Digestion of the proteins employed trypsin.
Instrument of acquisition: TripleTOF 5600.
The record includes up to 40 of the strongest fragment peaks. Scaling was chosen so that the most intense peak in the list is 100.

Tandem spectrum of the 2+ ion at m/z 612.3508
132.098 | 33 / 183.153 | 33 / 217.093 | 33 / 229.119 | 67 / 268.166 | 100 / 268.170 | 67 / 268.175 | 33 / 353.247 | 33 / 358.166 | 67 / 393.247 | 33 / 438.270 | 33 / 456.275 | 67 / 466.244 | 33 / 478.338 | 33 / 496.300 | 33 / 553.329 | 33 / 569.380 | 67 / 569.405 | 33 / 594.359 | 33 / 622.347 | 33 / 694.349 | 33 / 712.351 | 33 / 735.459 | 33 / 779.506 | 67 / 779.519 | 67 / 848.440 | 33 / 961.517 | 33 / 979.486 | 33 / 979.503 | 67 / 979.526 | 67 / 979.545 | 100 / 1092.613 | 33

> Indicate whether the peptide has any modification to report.
Negative.

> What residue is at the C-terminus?
Leucine or isoleucine, written L/I.

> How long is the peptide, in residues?
Residues: 12.

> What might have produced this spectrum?
- EVESPLGPLGLL | 99%

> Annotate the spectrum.
268.166 → internal PLG
229.119 → b2
358.166 → b3
779.506 → y8
979.503 → b10
694.349 → b7-H2O
712.351 → b7
961.517 → b10-H2O
1092.613 → b11

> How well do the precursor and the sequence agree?
Taking 612.3477 as the calculated m/z, the error equals +5.0 ppm.